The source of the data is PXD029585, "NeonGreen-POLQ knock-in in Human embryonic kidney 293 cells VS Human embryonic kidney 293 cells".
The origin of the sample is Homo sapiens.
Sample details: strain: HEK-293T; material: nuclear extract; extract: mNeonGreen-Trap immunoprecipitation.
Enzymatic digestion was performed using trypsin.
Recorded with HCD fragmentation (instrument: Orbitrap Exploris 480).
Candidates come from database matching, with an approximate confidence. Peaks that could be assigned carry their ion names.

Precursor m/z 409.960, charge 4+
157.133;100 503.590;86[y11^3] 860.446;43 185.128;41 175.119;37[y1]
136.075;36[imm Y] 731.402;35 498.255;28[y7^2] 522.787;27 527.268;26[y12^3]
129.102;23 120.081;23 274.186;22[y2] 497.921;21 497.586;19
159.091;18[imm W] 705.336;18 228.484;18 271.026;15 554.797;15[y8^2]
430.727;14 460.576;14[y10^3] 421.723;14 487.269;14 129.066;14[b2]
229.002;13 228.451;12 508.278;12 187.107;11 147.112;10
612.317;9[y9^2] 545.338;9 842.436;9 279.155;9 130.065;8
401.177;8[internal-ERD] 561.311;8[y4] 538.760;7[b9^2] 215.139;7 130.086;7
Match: GAERDLYRDTWVR (99%)
Explained intensity: 38%
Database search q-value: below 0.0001
From protein: Mitochondrial fission process protein 1 (MTFP1, Q9UDX5)
Protein's organism: Homo sapiens
Residues the ladder does not order: Y7-D9, T10-W11